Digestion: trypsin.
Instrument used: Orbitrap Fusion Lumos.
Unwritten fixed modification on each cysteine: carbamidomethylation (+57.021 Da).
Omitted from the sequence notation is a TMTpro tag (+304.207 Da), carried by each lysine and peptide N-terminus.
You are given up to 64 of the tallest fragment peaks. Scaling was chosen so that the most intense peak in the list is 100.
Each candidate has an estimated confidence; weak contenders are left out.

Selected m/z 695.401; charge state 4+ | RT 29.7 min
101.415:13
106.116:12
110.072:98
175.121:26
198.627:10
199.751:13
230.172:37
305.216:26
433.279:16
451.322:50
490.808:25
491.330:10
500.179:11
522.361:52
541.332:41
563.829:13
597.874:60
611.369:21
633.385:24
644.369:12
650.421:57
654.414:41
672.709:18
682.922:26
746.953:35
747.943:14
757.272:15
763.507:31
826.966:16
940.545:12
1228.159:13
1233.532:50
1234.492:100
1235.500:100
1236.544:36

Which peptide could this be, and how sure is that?
AKGDTLIGQCPEHLQAK
Estimated confidence: 99%

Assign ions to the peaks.
H immonium: 110.072
b(6)++: 597.874
y(3): 650.421
y(2): 522.361
y(1): 451.322
b(5)++: 541.332
b(7)++: 654.414
b(9)++: 746.953
y(4): 763.507
b(8)++: 682.922
cleaved tag: 305.216
b(4)++: 490.808
y(3)-NH3: 633.385
b(13)+++: 672.709
b(10)++: 826.966
y(7)++: 563.829

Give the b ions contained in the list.
b4, b5, b6, b7, b8, b9, b10 and b13.

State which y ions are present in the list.
y1, y2, y3, y4 and y7.

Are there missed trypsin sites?
The sequence shows 1: after K2.

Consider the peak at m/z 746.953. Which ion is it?
The ion at m/z 746.953 is b(9)++, corresponding to the first 9 residues (AKGDTLIGQ), charge 2+.